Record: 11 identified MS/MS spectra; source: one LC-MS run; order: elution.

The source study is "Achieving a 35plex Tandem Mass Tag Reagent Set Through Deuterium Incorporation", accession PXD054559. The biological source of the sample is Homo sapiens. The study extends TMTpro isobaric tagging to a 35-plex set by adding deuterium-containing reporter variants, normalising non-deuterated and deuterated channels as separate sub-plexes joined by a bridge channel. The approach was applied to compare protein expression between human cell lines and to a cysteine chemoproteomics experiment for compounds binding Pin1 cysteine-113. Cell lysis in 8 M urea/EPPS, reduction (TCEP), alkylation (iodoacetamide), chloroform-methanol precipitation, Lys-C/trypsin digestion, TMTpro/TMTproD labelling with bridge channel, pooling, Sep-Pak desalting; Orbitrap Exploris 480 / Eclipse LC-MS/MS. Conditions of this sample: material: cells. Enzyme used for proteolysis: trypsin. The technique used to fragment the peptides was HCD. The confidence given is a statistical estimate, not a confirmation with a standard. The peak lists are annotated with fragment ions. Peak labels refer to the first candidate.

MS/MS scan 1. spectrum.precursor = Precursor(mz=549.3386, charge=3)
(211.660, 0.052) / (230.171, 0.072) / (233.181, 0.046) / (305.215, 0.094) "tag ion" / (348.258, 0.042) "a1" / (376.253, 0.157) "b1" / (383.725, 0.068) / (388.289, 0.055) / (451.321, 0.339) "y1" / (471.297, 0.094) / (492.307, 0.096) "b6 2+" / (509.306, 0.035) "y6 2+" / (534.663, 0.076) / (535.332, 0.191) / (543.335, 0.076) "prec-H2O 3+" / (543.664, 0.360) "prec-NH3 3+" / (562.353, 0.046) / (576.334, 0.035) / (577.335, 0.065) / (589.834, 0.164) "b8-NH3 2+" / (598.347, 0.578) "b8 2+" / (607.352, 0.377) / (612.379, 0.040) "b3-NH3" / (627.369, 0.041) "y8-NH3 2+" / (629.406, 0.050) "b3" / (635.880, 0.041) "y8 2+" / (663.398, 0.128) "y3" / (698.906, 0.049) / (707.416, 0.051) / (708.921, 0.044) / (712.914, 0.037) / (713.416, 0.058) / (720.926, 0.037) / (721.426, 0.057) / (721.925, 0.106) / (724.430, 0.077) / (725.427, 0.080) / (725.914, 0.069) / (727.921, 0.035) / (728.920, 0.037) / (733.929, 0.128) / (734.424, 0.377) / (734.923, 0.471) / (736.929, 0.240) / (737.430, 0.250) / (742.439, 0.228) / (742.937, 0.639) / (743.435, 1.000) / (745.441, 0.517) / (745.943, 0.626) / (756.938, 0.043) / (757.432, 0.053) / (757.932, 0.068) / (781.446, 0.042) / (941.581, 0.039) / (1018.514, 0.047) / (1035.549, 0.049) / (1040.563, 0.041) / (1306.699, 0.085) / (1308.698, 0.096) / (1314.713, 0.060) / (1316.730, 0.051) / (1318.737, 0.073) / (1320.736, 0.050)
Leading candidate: (tmtpro)-APRPTRPDK(tmtpro)
Conf.: 95%

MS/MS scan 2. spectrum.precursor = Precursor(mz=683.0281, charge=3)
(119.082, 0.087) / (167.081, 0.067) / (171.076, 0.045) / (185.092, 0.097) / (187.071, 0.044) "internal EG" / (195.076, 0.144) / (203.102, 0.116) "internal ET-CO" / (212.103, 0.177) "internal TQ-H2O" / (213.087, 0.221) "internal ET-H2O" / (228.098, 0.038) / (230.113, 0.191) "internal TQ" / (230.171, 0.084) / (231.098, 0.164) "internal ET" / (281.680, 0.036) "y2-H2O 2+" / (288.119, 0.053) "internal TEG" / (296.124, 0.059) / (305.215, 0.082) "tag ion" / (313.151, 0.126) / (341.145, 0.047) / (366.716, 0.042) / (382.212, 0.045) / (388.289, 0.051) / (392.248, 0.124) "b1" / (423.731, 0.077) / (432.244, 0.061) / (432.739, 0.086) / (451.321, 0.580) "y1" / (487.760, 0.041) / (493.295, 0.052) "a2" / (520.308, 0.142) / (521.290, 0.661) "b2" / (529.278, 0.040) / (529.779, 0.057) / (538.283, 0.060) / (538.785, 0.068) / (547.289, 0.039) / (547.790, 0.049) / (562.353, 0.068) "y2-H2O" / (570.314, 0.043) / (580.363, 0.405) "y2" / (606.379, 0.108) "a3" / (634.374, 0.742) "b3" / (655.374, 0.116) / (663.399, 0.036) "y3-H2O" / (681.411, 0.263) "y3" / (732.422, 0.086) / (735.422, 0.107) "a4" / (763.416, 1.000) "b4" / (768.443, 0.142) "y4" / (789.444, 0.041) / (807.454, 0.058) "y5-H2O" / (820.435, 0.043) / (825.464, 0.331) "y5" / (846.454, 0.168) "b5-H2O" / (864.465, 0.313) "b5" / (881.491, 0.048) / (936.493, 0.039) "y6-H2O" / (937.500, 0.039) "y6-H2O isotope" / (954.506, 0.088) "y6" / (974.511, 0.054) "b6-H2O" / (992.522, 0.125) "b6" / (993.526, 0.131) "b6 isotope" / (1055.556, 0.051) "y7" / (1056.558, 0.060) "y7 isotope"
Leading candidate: (tmtpro)-SEIETQTEGSTEK(tmtpro)
Conf.: 99%

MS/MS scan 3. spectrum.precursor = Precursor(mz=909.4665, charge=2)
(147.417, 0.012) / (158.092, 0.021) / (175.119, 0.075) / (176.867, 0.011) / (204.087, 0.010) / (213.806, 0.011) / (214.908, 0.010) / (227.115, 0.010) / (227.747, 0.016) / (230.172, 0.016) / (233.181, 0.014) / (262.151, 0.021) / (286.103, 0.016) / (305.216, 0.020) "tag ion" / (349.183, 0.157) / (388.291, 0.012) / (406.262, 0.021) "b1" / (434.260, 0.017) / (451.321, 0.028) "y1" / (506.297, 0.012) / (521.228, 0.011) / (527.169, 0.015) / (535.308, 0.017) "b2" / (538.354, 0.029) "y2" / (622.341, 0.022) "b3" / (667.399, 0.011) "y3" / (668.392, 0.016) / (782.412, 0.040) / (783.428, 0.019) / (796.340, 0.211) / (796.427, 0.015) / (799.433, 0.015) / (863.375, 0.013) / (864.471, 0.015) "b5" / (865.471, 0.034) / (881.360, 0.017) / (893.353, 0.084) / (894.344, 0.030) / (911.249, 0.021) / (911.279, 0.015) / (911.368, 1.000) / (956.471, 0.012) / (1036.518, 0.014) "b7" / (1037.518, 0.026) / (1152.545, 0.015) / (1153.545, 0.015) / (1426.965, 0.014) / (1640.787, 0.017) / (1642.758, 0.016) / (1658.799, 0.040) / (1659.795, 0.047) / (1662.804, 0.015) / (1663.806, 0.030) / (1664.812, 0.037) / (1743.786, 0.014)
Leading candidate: (tmtpro)-TESLEGDDESK(tmtpro)
Conf.: 90%

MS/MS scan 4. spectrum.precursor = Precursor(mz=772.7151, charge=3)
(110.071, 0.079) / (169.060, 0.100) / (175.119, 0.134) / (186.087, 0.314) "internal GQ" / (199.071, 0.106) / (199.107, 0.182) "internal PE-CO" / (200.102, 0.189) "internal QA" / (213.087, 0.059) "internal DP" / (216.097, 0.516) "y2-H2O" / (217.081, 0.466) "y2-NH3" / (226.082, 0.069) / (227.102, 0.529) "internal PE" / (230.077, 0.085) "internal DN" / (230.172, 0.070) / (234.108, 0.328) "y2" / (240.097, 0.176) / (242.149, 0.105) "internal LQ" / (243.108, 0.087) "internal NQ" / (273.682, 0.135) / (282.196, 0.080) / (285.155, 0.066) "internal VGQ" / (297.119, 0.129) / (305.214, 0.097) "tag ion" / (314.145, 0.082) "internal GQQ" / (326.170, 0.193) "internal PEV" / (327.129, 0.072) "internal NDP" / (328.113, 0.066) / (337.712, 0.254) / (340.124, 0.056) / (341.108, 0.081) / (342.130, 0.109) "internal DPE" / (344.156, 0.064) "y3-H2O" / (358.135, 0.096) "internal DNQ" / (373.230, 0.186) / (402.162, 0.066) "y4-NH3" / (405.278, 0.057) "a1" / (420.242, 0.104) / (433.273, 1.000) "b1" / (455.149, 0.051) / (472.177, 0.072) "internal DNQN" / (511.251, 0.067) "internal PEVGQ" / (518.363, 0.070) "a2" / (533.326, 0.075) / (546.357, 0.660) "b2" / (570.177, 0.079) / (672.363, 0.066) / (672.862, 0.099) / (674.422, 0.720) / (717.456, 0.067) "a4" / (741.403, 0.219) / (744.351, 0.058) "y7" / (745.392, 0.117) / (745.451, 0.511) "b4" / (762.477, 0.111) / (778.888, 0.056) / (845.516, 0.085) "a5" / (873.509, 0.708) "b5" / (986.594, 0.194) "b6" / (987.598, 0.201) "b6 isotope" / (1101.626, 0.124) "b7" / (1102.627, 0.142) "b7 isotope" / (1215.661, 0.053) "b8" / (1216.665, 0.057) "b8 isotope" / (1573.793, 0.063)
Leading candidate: (tmtpro)-QLQAQIDNQNDPEVGQQS
Conf.: 99%

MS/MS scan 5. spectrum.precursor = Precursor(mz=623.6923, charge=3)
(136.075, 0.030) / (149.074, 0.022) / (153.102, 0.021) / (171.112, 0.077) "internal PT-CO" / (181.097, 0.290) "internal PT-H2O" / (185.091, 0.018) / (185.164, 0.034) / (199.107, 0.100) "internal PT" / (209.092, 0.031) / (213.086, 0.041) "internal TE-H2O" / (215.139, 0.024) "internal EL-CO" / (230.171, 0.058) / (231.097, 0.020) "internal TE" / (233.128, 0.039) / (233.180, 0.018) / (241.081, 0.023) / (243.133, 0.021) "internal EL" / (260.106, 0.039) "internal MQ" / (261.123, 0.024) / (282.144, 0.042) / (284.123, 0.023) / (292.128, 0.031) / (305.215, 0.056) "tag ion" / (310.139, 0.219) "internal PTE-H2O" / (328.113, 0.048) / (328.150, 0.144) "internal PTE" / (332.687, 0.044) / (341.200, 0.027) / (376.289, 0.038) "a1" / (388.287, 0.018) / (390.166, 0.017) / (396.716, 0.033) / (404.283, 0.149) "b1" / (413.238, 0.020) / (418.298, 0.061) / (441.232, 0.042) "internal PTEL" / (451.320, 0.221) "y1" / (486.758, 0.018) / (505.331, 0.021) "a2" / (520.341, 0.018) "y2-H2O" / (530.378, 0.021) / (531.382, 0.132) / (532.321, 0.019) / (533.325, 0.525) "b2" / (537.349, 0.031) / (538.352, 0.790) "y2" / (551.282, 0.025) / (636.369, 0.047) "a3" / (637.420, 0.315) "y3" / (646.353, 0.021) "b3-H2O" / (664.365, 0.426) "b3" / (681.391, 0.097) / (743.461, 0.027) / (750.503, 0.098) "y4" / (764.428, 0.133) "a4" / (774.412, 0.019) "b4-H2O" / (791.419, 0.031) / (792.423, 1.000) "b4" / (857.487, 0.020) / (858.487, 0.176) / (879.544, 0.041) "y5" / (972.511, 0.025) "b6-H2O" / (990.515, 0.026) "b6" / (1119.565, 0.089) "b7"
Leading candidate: (tmtpro)-VEMQPTELVSK(tmtpro)
Conf.: 99%

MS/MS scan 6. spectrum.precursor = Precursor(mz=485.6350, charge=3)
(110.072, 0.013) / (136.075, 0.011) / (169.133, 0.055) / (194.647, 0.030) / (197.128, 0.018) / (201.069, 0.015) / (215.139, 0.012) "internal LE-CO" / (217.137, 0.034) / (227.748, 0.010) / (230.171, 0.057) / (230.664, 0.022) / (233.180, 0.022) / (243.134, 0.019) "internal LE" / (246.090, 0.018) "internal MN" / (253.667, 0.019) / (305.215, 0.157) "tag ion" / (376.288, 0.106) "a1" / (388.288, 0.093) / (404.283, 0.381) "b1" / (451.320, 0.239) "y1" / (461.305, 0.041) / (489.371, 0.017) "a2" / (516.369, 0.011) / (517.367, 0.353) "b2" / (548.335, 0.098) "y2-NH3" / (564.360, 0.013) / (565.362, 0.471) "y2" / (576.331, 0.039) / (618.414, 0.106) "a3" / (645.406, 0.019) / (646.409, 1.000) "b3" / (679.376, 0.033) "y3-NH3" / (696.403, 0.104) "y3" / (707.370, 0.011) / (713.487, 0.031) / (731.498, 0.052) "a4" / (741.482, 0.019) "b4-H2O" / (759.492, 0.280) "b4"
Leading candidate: (tmtpro)-VLELMNK(tmtpro)
Conf.: 99%

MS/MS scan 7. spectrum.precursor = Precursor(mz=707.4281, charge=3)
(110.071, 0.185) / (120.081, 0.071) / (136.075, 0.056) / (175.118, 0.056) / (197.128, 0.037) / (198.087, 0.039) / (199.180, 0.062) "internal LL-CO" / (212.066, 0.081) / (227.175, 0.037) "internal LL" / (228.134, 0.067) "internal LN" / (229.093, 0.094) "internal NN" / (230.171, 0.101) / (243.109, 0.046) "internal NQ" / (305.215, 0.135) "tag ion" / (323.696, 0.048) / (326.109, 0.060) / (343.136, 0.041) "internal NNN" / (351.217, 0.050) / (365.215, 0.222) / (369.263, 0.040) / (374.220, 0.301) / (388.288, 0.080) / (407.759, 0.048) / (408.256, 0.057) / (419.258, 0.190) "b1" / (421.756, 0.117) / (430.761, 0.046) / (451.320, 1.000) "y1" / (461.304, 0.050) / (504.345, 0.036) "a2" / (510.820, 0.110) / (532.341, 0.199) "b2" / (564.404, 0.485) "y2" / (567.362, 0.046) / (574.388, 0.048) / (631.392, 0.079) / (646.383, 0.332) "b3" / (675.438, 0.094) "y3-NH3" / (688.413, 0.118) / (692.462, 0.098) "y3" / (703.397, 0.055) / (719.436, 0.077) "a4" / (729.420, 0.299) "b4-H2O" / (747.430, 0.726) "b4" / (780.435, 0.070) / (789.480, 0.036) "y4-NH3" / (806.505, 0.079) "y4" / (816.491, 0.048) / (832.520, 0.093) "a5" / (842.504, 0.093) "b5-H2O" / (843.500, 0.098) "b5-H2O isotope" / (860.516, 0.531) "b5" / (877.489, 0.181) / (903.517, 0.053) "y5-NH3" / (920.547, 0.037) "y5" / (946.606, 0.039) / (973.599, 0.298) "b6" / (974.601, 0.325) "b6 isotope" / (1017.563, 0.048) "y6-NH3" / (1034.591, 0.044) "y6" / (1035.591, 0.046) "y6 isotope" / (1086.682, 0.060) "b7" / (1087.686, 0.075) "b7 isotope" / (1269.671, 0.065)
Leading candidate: (tmtpro)-NLNTLLLNNNQIK(tmtpro)
Conf.: 99%

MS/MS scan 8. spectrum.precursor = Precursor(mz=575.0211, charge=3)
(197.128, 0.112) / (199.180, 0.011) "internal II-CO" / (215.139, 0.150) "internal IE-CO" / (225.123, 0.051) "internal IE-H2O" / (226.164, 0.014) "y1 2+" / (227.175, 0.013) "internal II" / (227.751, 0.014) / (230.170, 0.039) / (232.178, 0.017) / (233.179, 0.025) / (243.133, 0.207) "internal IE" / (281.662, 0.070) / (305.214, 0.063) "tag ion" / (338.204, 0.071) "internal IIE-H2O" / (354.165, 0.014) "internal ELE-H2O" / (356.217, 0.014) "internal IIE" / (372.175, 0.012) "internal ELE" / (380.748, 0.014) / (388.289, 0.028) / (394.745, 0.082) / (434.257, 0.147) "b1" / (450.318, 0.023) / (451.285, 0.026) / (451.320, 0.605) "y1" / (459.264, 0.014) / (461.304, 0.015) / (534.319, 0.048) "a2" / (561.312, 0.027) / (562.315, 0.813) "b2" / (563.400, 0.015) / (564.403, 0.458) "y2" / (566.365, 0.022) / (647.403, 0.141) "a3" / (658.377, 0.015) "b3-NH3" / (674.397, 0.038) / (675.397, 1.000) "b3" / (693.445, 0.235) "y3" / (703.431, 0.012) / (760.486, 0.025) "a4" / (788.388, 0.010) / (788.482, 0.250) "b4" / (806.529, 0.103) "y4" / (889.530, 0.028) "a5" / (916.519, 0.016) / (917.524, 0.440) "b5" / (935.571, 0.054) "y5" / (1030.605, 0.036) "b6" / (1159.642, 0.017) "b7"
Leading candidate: (tmtpro)-EQIIELELK(tmtpro)
Conf.: 99%

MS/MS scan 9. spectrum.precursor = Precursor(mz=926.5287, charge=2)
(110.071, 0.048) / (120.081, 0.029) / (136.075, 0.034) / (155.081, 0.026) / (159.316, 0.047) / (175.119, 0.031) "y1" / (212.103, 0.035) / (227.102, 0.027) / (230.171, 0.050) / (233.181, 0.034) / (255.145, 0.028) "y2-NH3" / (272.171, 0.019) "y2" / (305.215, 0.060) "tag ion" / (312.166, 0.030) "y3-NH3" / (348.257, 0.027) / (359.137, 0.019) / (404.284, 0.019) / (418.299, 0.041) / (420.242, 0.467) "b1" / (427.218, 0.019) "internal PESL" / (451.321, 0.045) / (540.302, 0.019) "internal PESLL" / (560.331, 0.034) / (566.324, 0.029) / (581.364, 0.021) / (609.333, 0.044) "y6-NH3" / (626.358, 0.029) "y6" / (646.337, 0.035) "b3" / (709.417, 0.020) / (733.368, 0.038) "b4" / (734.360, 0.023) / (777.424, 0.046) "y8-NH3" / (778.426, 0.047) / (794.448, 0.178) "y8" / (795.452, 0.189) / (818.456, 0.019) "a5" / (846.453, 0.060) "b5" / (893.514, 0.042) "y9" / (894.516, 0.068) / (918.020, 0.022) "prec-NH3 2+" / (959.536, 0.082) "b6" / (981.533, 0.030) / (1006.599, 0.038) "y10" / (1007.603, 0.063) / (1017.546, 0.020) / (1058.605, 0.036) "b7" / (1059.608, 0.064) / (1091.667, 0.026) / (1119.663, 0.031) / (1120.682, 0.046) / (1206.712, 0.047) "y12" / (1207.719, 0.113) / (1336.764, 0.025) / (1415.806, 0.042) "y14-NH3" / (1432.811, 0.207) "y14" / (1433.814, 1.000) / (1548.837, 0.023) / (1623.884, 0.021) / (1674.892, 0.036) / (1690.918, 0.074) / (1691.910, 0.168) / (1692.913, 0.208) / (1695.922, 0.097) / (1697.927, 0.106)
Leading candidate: (tmtpro)-DPESLLVPAPLSGPR
Conf.: 99%

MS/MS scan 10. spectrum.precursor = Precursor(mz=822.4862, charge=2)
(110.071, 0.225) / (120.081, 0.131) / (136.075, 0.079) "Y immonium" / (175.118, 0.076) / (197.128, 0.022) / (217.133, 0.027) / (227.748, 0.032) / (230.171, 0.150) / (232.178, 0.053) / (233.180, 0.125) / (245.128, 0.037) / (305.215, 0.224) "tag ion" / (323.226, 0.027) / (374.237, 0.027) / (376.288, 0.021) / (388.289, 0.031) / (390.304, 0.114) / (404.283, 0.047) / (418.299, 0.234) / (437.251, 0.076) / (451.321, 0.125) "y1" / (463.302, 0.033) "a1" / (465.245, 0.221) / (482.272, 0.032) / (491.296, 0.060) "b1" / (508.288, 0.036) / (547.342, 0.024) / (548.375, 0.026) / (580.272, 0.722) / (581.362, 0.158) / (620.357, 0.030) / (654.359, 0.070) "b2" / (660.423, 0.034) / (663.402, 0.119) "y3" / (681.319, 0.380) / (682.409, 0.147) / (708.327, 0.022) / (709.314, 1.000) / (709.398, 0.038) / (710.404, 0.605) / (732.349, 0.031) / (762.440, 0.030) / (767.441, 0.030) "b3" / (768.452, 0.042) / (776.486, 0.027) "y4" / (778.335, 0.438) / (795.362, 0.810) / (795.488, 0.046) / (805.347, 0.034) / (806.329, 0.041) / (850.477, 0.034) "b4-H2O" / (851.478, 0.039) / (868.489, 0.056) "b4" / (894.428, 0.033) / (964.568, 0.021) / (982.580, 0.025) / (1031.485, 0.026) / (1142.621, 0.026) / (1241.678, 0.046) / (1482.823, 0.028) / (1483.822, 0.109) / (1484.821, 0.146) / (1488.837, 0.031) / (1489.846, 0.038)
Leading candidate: (tmtpro)-WYITLPDK(tmtpro)
Conf.: 90%

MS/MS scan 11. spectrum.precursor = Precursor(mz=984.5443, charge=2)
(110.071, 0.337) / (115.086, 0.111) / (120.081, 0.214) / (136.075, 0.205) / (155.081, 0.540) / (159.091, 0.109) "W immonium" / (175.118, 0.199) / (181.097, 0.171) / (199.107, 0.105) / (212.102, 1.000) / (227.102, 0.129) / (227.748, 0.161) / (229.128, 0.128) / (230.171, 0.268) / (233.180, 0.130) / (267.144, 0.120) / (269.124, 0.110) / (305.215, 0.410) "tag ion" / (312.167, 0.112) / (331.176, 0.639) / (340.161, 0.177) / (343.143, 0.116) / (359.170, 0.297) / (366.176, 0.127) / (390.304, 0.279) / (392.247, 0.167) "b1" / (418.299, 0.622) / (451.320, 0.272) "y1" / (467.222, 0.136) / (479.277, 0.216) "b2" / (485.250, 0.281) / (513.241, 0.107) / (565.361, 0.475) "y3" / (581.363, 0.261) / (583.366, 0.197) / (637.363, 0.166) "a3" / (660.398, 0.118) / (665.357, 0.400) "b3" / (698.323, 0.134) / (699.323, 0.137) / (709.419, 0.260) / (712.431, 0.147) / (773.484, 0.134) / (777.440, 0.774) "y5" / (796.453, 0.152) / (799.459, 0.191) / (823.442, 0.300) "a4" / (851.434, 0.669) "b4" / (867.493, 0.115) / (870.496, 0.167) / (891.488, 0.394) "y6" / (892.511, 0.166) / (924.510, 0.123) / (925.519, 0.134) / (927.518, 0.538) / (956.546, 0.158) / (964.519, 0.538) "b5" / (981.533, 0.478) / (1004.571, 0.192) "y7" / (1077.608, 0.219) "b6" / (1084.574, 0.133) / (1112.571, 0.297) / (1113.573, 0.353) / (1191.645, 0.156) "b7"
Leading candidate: (tmtpro)-SSWWIINPDGGK(tmtpro)
Conf.: 99%